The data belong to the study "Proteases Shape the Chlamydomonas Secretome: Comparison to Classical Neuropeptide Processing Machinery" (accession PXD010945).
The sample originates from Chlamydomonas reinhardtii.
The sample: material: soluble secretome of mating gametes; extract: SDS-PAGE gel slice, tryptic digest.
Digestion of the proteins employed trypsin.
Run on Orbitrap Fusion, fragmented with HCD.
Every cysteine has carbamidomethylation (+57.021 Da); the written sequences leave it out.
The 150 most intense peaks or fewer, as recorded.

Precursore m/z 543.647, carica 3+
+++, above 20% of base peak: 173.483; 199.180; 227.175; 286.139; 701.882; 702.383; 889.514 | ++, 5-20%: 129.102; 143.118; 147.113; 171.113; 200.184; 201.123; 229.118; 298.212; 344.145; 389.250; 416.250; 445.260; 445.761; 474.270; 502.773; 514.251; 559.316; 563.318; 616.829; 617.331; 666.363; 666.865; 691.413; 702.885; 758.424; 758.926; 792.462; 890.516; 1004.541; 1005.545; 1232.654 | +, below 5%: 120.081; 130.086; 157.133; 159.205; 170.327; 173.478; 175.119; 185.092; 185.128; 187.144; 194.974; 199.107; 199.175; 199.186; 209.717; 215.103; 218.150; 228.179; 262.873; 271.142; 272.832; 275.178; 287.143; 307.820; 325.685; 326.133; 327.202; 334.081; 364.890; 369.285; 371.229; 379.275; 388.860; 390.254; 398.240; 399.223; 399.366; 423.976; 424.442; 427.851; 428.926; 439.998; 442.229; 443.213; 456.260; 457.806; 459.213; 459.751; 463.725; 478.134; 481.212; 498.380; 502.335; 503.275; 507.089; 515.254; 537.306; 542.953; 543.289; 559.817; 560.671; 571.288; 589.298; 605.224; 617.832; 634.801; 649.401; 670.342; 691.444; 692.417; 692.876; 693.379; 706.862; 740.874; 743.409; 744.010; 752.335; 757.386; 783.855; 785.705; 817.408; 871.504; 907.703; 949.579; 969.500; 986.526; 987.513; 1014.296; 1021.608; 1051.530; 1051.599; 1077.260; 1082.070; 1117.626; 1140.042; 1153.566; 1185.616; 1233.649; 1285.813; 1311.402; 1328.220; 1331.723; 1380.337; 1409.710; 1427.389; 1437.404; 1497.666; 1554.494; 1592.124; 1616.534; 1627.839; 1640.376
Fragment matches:
ion	m/z
y1 +K	147.11
y2 +A	218.15
y4 +PT	416.25
y5 +F	563.32
y6 +K	691.41
y7 +T	792.46
y8 +P	889.51
y8++	445.26
y9 +D	1004.54
y9++	502.77
y10 +I	1117.63
y10++	559.32
y11 +D	1232.65
y11++	616.83
y12 +V	1331.72
y12++	666.36
y13++ +A	701.88
y14++ +I	758.42
b2 +II	227.18
b3 +A	298.21
y1-H2O	129.10
y1-NH3	130.09
y2-NH3	201.12
y4-H2O	398.24
y4-NH3	399.22
y8-H2O	871.50
y9-H2O	986.53
y9-NH3	987.51
y13-H2O++	692.88
a2	199.18
int(AV-CO)	143.12
int(IA-CO)	157.13
int(AV)	171.11
int(IA)	185.13
int(PT)	199.11
int(VD)	215.10
int(DI)	229.12
int(AVD)	286.14
int(PTK)	327.20
int(DID)	344.15
int(DPTK)	442.23
int(VDID)	443.21
int(PTKF)	474.27
immonium F	120.08
a2 isotope	200.18
b2 isotope	228.18
int(AVD) isotope	287.14
y8++ isotope	445.76
y9++ isotope	503.28
y10++ isotope	559.82
y11++ isotope	617.33
y11++ 2nd isotope	617.83
y12++ isotope	666.87
y6 isotope	692.42
y13-H2O++ isotope	693.38
y13++ isotope	702.38
y13++ 2nd isotope	702.89
y14++ isotope	758.93
y8 isotope	890.52
y9 isotope	1005.55
y11 isotope	1233.65
Ranked matches:
#1 IIAVDIDPTKFPTAK (confidence 0.99)
Elemental formula: C76H125N17O22; Calculated mass: 1627.9185 Da; Bonds covered: 13 of 14; Species: Chlamydomonas reinhardtii; Measured neutral mass: 1627.919 Da